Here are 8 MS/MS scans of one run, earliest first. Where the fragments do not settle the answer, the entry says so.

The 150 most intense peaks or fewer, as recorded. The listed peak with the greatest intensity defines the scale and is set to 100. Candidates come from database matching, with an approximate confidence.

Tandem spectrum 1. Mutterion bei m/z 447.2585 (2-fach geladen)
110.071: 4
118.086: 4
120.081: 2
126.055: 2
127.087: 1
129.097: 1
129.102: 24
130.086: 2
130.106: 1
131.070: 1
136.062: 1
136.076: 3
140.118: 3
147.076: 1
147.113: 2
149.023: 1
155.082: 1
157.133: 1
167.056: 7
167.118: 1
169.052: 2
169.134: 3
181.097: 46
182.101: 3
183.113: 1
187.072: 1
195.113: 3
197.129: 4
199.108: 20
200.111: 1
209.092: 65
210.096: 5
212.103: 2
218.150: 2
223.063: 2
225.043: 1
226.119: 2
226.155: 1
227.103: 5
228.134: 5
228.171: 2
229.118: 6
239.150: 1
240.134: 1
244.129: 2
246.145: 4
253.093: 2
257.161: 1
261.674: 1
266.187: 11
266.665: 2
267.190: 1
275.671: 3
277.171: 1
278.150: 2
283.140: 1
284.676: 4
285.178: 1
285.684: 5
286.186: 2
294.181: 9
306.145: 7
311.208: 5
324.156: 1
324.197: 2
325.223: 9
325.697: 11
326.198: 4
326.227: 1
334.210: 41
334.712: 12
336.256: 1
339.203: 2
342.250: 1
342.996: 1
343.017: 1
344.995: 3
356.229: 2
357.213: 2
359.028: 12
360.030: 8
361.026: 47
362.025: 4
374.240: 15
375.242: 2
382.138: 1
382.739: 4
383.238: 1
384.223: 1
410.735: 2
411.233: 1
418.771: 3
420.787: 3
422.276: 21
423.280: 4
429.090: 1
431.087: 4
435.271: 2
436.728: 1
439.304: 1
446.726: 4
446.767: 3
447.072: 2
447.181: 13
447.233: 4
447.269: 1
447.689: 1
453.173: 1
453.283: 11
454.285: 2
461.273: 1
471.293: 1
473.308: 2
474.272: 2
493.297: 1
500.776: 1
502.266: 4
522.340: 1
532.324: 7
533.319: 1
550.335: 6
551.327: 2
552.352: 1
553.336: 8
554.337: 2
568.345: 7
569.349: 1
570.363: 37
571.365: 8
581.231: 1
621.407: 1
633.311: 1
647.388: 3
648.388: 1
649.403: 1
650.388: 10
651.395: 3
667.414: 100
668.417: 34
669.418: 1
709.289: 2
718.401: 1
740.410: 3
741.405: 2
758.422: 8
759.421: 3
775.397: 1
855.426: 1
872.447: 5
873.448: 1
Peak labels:
y1 +V: 118.086
y2 +Q: 246.145
y3 +K: 374.240
y4 +V: 473.308
y5 +P: 570.363
y5^2: 285.684
y6 +P: 667.414
y6^2: 334.210
y7^2 +P: 382.739
b2 +EP: 227.103
b3 +P: 324.156
y2-H2O: 228.134
y2-NH3: 229.118
y3-H2O: 356.229
y3-NH3: 357.213
y5-NH3: 553.336
y5-NH3^2: 277.171
y6-NH3: 650.388
y6-NH3^2: 325.697
b2-H2O: 209.092
b3-H2O: 306.145
b5-H2O: 502.266
b7-H2O: 758.422
a2: 199.108
internal PP-CO: 167.118
internal PV-CO: 169.134
internal PP: 195.113
internal PV: 197.129
internal VK: 228.171
internal KQ: 257.161
internal PPV: 294.181
internal PVK: 325.223
internal PPVK: 422.276
internal PVKQ: 453.283
internal PPVKQ: 550.335
internal PPPVKQ: 647.388
a2 iso1: 200.111
b2-H2O iso1: 210.096
y5^2 iso1: 286.186
y6-NH3^2 iso1: 326.198
internal PVK iso1: 326.227
y6^2 iso1: 334.712
y3 iso1: 375.242
y7^2 iso1: 383.238
internal PPVK iso1: 423.280
internal PVKQ iso1: 454.285
y5-NH3 iso1: 554.337
y5 iso1: 571.365
internal PPPVKQ iso1: 648.388
y6-NH3 iso1: 651.395
y6 iso1: 668.417
y6 iso2: 669.418
b7-H2O iso1: 759.421
Likeliest peptide: EPPPVKQV
Assignment confidence: 0.98
Competing matches: none found

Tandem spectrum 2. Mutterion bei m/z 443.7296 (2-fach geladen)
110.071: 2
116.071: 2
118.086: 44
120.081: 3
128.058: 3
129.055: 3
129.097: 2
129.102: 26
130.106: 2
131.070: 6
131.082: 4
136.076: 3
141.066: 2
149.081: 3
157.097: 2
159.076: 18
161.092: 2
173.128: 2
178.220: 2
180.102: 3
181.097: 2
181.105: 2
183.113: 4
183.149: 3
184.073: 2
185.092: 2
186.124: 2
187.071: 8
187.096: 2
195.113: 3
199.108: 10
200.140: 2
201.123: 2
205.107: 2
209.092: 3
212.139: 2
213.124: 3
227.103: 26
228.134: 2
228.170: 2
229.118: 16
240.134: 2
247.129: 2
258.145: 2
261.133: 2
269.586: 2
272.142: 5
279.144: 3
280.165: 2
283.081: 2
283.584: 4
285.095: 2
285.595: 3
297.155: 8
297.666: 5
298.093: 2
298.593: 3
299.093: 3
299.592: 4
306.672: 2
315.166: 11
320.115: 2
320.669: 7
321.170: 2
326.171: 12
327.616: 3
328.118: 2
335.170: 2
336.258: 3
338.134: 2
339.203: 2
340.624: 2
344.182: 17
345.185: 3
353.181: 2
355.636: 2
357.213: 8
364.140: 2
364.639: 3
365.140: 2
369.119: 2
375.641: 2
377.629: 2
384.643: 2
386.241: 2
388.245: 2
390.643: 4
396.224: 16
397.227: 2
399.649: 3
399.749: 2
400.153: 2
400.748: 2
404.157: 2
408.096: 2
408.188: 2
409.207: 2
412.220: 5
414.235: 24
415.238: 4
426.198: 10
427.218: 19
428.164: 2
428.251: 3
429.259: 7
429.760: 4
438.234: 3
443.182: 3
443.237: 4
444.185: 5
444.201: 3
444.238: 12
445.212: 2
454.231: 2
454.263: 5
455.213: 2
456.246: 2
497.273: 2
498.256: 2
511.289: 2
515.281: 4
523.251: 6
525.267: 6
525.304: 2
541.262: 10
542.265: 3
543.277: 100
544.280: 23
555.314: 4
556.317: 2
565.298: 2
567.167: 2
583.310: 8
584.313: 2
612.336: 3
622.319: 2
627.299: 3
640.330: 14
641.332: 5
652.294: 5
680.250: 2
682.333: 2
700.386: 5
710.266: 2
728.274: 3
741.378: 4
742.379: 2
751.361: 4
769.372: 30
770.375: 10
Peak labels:
y1 +V: 118.086
y2 +E: 247.129
y3 +P: 344.182
y6 +KVE: 700.386
b2 +DA: 187.071
b3 +K: 315.166
b4 +V: 414.235
b5 +E: 543.277
b5^2: 272.142
b6 +P: 640.330
b6^2: 320.669
b7 +E: 769.372
y2-H2O: 229.118
y3-H2O: 326.171
y4-H2O: 455.213
b3-H2O: 297.155
b4-H2O: 396.224
b4-NH3^2: 199.108
b5-H2O: 525.267
b6-H2O: 622.319
b7-H2O: 751.361
a2: 159.076
a4: 386.241
a5: 515.281
a6: 612.336
a7: 741.378
internal AK: 200.140
internal EP-H2O: 209.092
internal EP: 227.103
internal KV: 228.170
internal KVE-H2O: 339.203
internal KVE: 357.213
internal AKVE: 428.251
internal KVEP: 454.263
b6^2 iso1: 321.170
y3 iso1: 345.185
b4-H2O iso1: 397.227
b4 iso1: 415.238
b5 iso1: 544.280
b6 iso1: 641.332
a7 iso1: 742.379
b7 iso1: 770.375
Likeliest peptide: DAKVEPEV
Assignment confidence: 0.90
Competing matches: none found

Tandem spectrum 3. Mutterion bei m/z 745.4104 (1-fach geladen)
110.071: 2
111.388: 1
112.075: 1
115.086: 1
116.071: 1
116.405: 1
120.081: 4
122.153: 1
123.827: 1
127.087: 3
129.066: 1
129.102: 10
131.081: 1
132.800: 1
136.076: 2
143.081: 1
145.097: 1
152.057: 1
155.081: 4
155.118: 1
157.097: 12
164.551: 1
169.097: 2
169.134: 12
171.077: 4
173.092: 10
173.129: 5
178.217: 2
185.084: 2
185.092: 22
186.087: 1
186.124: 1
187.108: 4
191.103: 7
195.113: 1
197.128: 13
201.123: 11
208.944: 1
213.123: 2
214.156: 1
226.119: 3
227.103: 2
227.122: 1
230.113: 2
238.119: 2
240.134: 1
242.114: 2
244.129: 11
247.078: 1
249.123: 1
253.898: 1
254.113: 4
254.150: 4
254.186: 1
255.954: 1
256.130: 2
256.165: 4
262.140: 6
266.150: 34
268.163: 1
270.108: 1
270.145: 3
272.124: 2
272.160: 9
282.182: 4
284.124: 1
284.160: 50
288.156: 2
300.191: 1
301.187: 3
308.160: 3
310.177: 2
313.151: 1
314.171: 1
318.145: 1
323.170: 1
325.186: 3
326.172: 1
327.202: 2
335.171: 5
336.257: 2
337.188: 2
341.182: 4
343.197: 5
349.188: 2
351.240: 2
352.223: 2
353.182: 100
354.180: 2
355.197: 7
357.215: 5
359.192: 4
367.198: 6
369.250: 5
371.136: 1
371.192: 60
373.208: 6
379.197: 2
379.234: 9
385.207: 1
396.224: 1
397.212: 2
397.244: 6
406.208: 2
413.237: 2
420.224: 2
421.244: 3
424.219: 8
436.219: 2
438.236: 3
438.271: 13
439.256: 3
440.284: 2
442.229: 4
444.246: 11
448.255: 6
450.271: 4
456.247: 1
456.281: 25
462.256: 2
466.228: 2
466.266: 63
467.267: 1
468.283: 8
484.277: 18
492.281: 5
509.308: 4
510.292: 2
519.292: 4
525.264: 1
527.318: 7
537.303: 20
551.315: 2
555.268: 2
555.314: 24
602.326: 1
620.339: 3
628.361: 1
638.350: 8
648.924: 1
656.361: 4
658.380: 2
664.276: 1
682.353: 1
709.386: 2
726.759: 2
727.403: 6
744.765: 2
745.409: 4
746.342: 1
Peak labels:
y2 +TA: 191.103
y3 +A: 262.140
y5 +SI: 462.256
y7 +PV: 658.380
b2 +SP: 185.092
b3 +V: 284.160
b4 +S: 371.192
b5 +I: 484.277
b6 +A: 555.314
b7 +T: 656.361
y2-H2O: 173.092
y3-H2O: 244.129
y4-H2O: 357.215
y5-H2O: 444.246
b4-H2O: 353.182
b5-H2O: 466.266
b6-H2O: 537.303
b7-H2O: 638.350
a2: 157.097
a3: 256.165
a4: 343.197
a5: 456.281
a6: 527.318
p-H2O: 727.403
p: 745.409
internal VS-H2O: 169.097
internal PV-CO: 169.134
internal SI-CO: 173.129
internal VS: 187.108
internal PV: 197.128
internal SI: 201.123
internal SIA-H2O: 254.150
internal SIA: 272.160
internal VSI-H2O: 282.182
internal VSI: 300.191
internal SIAT: 373.208
internal PVSI: 397.244
internal PVSIA: 468.283
b5-H2O iso1: 467.267
Likeliest peptide: SPVSIATA
Assignment confidence: 0.95
Competing matches: none found

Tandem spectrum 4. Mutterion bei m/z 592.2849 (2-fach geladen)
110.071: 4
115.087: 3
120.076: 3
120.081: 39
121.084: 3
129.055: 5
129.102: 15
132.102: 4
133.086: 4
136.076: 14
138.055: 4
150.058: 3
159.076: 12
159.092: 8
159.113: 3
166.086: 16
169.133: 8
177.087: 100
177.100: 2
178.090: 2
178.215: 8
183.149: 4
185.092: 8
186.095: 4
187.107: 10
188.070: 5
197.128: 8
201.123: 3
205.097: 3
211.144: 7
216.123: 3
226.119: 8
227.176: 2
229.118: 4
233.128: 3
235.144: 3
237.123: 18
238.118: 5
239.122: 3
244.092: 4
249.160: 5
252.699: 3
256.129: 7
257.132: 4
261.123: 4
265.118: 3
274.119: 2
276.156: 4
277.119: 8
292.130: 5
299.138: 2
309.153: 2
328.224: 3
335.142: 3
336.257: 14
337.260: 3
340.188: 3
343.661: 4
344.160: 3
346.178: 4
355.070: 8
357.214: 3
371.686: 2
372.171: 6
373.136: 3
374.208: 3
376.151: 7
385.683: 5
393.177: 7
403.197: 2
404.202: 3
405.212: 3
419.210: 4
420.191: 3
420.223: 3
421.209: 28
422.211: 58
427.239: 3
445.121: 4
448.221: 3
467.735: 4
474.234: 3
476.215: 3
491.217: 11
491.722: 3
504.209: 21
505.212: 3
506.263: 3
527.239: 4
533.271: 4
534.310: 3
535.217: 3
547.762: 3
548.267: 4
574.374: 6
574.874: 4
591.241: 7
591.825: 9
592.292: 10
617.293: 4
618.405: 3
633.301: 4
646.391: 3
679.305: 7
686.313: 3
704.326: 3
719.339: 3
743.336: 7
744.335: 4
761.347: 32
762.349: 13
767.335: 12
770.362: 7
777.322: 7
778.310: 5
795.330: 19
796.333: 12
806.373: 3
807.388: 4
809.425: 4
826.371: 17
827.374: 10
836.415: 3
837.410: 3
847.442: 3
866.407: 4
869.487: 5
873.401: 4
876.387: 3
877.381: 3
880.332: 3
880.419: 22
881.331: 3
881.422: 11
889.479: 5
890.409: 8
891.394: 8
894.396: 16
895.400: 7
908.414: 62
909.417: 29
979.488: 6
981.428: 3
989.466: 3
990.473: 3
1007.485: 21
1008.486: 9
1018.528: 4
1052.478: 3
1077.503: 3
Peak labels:
y2 +SA: 177.087
y3 +V: 276.156
b2 +IP: 211.144
b3 +Y: 374.208
b5 +DQ: 617.293
b6 +S: 704.326
b7 +G: 761.347
b8 +F: 908.414
b9 +V: 1007.485
y2-H2O: 159.076
y4-H2O: 405.212
y10-H2O: 1052.478
b6-H2O: 686.313
b7-H2O: 743.336
b8-H2O: 890.409
b8-NH3: 891.394
b9-H2O: 989.466
a2: 183.149
a8: 880.419
a9: 979.488
internal SGF-H2O: 274.119
internal SGF: 292.130
internal PYD: 376.151
internal QSGF: 420.191
internal PYDQ: 504.209
internal PYDQS: 591.241
imm. F: 120.081
imm. Y: 136.076
imm. F iso1: 121.084
y2 iso1: 178.090
internal PYDQ iso1: 505.212
b7-H2O iso1: 744.335
b7 iso1: 762.349
a8 iso1: 881.422
b8 iso1: 909.417
b9-H2O iso1: 990.473
b9 iso1: 1008.486
Likeliest peptide: IPYDQSGFVSA
Assignment confidence: 0.95
Competing matches: none found

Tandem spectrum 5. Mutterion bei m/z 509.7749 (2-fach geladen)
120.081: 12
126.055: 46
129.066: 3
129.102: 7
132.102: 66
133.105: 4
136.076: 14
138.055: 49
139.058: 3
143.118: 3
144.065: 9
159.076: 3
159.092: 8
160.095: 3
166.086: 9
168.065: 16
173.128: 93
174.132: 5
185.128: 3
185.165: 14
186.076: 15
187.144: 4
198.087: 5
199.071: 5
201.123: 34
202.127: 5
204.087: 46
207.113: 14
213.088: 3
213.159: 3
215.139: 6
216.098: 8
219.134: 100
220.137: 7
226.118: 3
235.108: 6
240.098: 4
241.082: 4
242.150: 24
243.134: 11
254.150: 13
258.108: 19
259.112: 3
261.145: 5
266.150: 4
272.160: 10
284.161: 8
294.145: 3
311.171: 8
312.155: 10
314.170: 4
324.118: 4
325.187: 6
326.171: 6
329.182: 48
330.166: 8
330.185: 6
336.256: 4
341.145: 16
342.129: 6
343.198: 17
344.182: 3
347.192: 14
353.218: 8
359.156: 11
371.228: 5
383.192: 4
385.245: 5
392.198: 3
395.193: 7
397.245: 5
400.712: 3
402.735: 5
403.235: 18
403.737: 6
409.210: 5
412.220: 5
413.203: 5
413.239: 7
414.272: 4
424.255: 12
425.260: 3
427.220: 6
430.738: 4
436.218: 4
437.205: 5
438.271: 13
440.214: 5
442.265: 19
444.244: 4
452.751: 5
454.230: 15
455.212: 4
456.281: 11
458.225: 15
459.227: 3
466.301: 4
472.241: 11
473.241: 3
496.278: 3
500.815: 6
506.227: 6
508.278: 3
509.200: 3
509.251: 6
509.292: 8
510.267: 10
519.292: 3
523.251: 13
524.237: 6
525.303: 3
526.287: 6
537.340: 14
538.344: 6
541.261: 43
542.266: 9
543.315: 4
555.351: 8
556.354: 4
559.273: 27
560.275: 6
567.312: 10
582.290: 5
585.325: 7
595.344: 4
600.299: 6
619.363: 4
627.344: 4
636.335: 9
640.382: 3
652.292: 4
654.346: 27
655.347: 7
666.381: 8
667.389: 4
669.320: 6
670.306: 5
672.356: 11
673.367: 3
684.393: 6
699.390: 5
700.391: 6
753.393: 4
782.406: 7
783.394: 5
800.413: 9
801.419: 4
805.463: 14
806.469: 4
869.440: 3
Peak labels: nothing assigned
Likeliest peptide: none found

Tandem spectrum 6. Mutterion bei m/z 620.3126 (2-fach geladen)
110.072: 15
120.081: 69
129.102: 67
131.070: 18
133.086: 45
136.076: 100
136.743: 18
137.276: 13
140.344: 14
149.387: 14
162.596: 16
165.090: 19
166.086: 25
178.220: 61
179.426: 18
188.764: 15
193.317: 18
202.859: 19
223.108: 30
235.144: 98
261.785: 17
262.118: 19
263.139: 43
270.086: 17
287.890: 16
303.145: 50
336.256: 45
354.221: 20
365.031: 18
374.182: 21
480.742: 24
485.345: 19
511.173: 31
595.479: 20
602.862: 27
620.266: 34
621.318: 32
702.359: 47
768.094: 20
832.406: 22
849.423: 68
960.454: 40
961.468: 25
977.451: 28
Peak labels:
y1 +F: 166.086
y2 +H: 303.145
y3 +A: 374.182
y7: 702.359
y8 +F: 849.423
b2 +VY: 263.139
y9-NH3: 960.454
a2: 235.144
imm. H: 110.072
imm. F: 120.081
imm. Y: 136.076
Likeliest peptide: VYQFGSALAHF
Assignment confidence: 0.98
Competing matches: none found

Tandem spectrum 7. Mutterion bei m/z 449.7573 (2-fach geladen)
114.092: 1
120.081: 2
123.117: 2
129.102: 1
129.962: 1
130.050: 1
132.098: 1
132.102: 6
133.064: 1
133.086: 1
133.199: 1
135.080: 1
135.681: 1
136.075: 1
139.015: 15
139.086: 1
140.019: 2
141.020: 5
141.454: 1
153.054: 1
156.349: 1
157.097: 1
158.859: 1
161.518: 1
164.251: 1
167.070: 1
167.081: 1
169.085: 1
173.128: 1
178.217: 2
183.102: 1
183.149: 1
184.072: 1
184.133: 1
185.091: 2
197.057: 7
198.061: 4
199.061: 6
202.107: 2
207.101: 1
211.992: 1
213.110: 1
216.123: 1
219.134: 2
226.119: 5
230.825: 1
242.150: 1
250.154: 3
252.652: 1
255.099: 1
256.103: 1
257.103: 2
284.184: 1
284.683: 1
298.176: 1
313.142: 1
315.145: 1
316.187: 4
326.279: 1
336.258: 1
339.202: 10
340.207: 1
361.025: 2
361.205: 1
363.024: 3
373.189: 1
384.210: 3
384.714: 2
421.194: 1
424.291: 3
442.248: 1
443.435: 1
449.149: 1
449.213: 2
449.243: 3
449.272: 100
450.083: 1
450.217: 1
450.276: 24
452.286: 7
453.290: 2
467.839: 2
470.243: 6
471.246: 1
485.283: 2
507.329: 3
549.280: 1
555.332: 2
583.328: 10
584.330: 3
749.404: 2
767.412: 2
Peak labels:
y1 +I: 132.102
y2 +S: 219.134
y3 +P: 316.187
b3 +IPQ: 339.202
b4 +I: 452.286
b5 +M: 583.328
b7 +PS: 767.412
y1-H2O: 114.092
y3-H2O: 298.176
b7-H2O: 749.404
a2: 183.149
a4: 424.291
a5: 555.332
internal QIM: 373.189
internal PQIM: 470.243
b3 iso1: 340.207
b4 iso1: 453.290
internal PQIM iso1: 471.246
b5 iso1: 584.330
Likeliest peptide: IPQIMPSI
Assignment confidence: 0.85
Competing matches: none found

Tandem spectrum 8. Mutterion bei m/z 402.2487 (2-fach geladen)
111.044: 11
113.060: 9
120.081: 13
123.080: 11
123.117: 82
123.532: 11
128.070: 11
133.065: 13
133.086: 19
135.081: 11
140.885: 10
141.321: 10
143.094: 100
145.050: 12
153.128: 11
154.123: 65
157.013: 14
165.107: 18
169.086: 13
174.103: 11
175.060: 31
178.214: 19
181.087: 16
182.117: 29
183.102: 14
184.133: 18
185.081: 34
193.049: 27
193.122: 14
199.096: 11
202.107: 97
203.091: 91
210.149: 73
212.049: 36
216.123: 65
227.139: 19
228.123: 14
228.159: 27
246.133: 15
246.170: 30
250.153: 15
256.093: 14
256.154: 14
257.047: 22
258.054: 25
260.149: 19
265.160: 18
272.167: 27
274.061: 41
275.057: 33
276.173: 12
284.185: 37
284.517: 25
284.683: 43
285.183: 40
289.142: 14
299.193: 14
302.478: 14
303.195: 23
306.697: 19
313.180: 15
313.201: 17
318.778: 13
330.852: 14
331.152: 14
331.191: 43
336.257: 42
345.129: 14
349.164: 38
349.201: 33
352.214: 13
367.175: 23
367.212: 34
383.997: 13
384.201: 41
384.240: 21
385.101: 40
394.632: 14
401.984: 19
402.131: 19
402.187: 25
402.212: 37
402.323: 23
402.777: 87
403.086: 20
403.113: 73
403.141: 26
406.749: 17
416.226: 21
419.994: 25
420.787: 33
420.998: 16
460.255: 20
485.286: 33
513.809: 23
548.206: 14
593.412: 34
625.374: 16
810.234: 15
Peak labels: nothing assigned
Likeliest peptide: none found

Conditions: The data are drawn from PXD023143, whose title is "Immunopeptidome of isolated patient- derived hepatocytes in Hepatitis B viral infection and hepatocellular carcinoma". The specimen is from Homo sapiens. Recorded for this sample: extract: HLA-I bound peptides (immunoprecipitation). No protease digestion was performed before the peptides were measured. Run on Orbitrap Fusion Lumos, fragmented with HCD.